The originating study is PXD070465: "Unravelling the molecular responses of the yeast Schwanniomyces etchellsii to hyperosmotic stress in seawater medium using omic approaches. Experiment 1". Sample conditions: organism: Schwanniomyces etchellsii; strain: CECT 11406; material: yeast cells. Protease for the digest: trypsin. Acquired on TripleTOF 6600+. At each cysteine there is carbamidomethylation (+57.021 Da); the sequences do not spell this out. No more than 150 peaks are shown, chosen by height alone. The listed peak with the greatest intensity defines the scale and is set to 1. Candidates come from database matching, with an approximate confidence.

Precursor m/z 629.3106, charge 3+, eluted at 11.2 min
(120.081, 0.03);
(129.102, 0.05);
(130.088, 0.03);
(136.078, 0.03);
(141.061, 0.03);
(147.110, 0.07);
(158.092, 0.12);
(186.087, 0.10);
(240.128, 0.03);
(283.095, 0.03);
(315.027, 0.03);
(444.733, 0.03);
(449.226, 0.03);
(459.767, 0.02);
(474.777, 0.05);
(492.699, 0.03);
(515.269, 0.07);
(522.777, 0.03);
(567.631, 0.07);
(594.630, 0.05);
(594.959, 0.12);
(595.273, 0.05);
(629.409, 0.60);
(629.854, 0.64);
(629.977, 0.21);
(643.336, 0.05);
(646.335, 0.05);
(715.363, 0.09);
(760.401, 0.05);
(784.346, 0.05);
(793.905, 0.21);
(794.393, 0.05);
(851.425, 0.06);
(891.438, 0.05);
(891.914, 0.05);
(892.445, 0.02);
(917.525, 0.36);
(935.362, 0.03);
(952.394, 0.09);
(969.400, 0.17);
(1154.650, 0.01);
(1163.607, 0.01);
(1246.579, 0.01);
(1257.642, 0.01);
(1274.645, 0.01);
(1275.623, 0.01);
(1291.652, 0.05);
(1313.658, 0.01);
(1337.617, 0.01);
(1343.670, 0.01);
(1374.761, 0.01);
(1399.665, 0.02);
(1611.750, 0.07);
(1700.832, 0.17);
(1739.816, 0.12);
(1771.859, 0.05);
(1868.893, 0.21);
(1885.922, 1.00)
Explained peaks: y1 147.110 | y7 917.525 | y11 1291.652 | y11^2+ 646.335 | y14^2+ 793.905 | y15 1700.832 | y16 1771.859 | b2 186.087 | b10 969.400 | b15 1611.750 | b16 1739.816 | y1-H2O 129.102 | y1-NH3 130.088 | y11-NH3 1274.645 | a2 158.092 | p 1885.922
Leading candidate: NANGTHSTADLRLEMQK, good, 90%
Modifications: none
Molecular formula: C76H128N26O28S
Calculated monoisotopic mass: 1884.9112 Da
Precursor mass error: -0.7 ppm
Share of listed intensity explained: 46%
Bonds covered: 7 of 16
Order not shown by the fragments: G4-H6, S7-D10, L11-M15